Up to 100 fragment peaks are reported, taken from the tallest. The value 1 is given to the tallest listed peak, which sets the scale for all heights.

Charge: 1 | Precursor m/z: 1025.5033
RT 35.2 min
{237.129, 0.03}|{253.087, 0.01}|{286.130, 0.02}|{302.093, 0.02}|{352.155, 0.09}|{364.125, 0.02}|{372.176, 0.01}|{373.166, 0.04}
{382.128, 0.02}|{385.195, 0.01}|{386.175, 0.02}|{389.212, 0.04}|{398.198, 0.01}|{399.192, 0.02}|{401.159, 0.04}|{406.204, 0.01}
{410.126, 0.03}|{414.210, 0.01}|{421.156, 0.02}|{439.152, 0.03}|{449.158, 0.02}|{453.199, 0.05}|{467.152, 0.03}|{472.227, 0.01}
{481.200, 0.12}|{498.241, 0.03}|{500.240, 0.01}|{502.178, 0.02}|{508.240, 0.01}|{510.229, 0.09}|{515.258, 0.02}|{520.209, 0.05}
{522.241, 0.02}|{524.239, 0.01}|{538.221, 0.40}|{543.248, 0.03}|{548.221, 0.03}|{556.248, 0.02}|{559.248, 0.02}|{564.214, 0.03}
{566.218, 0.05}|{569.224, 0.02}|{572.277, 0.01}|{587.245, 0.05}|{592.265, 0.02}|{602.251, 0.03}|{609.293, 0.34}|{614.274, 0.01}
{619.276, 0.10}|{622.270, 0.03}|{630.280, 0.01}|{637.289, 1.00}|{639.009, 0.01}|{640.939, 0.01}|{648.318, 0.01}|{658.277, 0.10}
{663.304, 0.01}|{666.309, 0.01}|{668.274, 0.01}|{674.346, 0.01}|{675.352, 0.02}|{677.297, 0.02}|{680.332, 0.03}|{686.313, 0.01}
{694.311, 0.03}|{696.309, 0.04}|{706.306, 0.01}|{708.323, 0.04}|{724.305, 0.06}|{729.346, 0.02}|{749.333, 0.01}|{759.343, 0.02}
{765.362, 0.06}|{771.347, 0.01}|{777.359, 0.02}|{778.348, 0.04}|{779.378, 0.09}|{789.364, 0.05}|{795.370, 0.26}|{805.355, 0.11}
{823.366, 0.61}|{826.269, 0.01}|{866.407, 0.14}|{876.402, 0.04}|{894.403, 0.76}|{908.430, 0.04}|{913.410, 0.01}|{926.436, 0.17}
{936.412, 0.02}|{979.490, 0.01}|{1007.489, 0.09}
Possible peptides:
1. VHDEGVWAL (prob. 99%)
Mass error: -1.7 ppm
Cleavages seen: 8 of 8
Protein match: WD repeat-containing protein 48 (WDR48, Q8TAF3)
Organism: Homo sapiens
Order taken from the database: none
Assignments: 237.13 b2, 253.09 int. HD, 302.09 int. DEG, 352.16 b3, 364.13 int. HDE-18, 382.13 int. HDE, 389.21 y3, 401.16 int. DEGV, 414.21 int. GVWA, 439.15 int. HDEG, 453.20 a4, 481.20 b4, 510.23 a5, 520.21 b5-18, 538.22 b5, 609.29 a6, 619.28 b6-18, 637.29 b6, 674.35 y6, 789.36 y7, 795.37 a7, 805.36 b7-18, 823.37 b7, 866.41 a8, 894.40 b8, 926.44 y8, 1007.49 p-18

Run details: Sample species: Homo sapiens. Recorded for this sample: material: pleural effusion cells; clinical group: epithelioid malignant pleural mesothelioma; extract: HLA class I peptides (W6/32 immunoprecipitation). The peptides under study were measured in the absence of a protease digestion step. The instrument was Bruker Daltonics timsTOF series.